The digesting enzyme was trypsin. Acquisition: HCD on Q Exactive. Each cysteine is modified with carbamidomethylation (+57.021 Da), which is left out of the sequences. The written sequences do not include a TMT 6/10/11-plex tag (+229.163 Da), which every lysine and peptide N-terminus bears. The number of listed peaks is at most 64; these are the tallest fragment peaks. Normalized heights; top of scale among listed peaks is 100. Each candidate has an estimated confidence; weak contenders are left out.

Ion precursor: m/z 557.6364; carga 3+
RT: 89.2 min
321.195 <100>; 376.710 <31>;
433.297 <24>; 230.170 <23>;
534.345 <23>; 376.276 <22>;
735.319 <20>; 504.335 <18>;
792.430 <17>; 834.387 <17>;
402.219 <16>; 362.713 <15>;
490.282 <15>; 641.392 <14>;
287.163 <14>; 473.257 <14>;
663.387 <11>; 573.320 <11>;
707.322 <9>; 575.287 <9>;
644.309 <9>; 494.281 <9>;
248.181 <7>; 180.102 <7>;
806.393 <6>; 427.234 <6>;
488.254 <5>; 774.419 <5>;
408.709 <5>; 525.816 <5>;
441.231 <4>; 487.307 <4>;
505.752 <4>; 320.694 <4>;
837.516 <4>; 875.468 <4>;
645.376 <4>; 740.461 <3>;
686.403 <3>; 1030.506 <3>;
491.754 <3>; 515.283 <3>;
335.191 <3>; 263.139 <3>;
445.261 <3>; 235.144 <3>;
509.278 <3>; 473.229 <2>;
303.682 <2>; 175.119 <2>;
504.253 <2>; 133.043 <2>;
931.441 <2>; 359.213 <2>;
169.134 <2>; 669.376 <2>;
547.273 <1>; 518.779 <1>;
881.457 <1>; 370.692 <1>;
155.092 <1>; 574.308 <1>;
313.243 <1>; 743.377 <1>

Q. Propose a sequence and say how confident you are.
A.
1) EESCVPVHQK | 0.99

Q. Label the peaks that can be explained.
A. 133.04 C(cam) immonium, 230.17 tag ion, 359.21 b1+, 376.28 y1+, 487.31 y2-NH3+, 488.25 b2+, 504.34 y2+, 575.29 b3+, 641.39 y3+, 707.32 a4+, 735.32 b4+, 740.46 y4+, 806.39 a5+, 834.39 b5+, 837.52 y5+, 931.44 b6+, 1030.51 b7+